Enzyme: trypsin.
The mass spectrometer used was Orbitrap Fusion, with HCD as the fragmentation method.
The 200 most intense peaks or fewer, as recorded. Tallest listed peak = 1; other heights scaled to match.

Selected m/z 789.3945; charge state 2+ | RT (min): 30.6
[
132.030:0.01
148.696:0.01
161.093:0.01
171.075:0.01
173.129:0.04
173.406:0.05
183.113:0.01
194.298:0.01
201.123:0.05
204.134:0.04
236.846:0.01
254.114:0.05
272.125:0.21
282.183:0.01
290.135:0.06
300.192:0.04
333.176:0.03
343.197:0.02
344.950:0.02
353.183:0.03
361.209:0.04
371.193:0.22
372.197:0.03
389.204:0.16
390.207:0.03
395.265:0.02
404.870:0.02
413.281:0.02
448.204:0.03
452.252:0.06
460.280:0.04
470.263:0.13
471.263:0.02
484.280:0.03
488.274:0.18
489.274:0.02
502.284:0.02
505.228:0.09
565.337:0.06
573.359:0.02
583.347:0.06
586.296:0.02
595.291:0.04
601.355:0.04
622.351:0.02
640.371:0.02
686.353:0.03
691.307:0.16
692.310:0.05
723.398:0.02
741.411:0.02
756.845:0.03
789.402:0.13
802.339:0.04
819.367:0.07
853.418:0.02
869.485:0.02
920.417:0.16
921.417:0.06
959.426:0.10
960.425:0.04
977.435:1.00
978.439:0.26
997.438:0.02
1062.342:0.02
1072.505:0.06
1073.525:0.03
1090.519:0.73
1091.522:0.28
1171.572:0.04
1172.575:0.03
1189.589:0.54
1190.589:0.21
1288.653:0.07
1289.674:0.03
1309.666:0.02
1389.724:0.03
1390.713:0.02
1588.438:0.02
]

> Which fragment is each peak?
977.435 is y9; 1090.519 is y10; 1189.589 is y11; 1091.522 is y10 iso1; 978.439 is y9 iso1; 371.193 is b4-H2O; 1190.589 is y11 iso1; 272.125 is b3-H2O; 488.274 is b5; 691.307 is y6; 920.417 is y8; 389.204 is b4; 470.263 is b5-H2O; 959.426 is y9-H2O; 505.228 is y5; 819.367 is y7; 1288.653 is y12; 1072.505 is y10-H2O; 583.347 is b6-H2O; 290.135 is b3; 921.417 is y8 iso1; 201.123 is internal TV; 692.310 is y6 iso1; 361.209 is a4; 173.129 is internal TV-CO; 960.425 is y9-H2O iso1; 204.134 is y2; 300.192 is internal TVV; 1171.572 is y11-H2O; 802.339 is y7-NH3; 460.280 is a5; 601.355 is b6; 595.291 is y11++; 333.176 is y3; 372.197 is b4-H2O iso1; 390.207 is b4 iso1; 1389.724 is y13; 1172.575 is y11-H2O iso1; 686.353 is y13-H2O++; 448.204 is y4; 489.274 is b5 iso1; 471.263 is b5-H2O iso1; 573.359 is a6; 640.371 is b7-H2O; 741.411 is b8-H2O; 586.296 is y11-H2O++; 869.485 is b9-H2O; 282.183 is internal TVV-H2O; 161.093 is a2; 183.113 is internal TV-H2O; 171.075 is b2-H2O

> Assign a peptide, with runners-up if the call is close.
STTVVLGTQWGDEGK
Conf.: 99%
Other possibilities: none in contention

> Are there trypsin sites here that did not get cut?
Count: 0.

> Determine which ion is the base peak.
Ion: y9. m/z: 977.435. Corresponds to the last 9 residues (GTQWGDEGK), charge 1+.

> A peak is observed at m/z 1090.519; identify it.
The signal at m/z 1090.519 is annotated y10: the last 10 residues (LGTQWGDEGK), charge 1+.